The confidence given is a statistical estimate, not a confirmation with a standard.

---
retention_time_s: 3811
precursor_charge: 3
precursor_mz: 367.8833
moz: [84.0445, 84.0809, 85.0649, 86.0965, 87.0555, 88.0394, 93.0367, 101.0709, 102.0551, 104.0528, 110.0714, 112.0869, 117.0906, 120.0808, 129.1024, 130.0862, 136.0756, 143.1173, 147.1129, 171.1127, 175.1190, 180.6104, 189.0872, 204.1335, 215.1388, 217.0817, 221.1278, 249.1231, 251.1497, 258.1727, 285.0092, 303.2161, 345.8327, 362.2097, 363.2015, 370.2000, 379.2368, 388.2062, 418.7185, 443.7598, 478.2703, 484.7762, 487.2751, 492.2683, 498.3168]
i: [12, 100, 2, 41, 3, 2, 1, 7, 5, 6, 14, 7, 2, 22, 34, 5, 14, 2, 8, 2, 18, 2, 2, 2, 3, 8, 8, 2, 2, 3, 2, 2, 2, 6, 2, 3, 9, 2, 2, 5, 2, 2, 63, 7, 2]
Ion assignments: imm(E-H2O) = 84.0445; imm(K-NH3) = 84.0809; imm(L/I) = 86.0965; imm(E) = 102.0551; imm(R-NH3) = 112.0869; y1 = 175.1190; y4 2+ = 258.1727; prec-NH3 3+ = 362.2097; y6 2+ = 379.2368; y7 2+ = 443.7598; y8-H2O 2+ = 478.2703; y8 2+ = 487.2751; y4-NH3 = 498.3168
Possible sequences:
1) KSELEALRR (confidence 0.98)
PTMs: none; Elemental formula: C46H84N16O15; Calculated monoisotopic mass: 1100.6302 Da; Precursor mass error: -1.9 ppm; Taxon: Caenorhabditis elegans; Precursor neutral mass: 1100.628 Da

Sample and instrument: organism=Caenorhabditis elegans. Experimental condition: material: whole animals, neuronal proteins labelled by TurboID; genotype: pan-neuronal pkc-1(A160E) gain of function; pan-neuronal TurboID; time: young adult; extract: streptavidin-enriched proteins, total peptides. Proteins were cut into peptides with trypsin. Instrument: Q Exactive HF (fragmentation by HCD).